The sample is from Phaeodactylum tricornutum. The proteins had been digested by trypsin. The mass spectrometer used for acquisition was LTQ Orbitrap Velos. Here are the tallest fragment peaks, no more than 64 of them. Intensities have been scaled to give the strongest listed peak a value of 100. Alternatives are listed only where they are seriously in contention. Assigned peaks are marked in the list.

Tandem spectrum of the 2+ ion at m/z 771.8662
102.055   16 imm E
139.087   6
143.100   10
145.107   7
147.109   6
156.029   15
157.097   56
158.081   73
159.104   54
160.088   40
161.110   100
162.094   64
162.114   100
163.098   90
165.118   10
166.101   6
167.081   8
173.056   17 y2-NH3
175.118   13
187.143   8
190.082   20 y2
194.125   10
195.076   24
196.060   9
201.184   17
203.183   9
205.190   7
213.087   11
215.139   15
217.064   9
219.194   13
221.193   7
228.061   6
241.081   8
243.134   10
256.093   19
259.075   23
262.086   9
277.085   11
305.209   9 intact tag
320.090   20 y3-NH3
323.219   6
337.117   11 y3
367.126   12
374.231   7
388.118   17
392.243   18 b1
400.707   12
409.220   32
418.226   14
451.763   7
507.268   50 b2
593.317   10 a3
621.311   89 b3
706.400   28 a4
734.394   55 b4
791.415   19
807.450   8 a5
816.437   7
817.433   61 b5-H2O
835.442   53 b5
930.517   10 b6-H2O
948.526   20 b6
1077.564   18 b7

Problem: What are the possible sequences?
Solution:
- [iTRAQ8plex]-SDNLTLEEM[Oxidation]NG (99%)

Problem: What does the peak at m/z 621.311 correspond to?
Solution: The peak at m/z 621.311 is assigned to b3, which represents the first 3 residues (SDN), charge 1+.

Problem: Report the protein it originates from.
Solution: Uncharacterized protein (PTTT1_LOCUS4126, A0A8J9X0K2), residues 227 to 237.

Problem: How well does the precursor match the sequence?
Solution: A theoretical m/z of 771.8666 puts the error at -0.5 ppm.

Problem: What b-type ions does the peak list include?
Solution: b1, b2, b3, b4, b5, b6 and b7.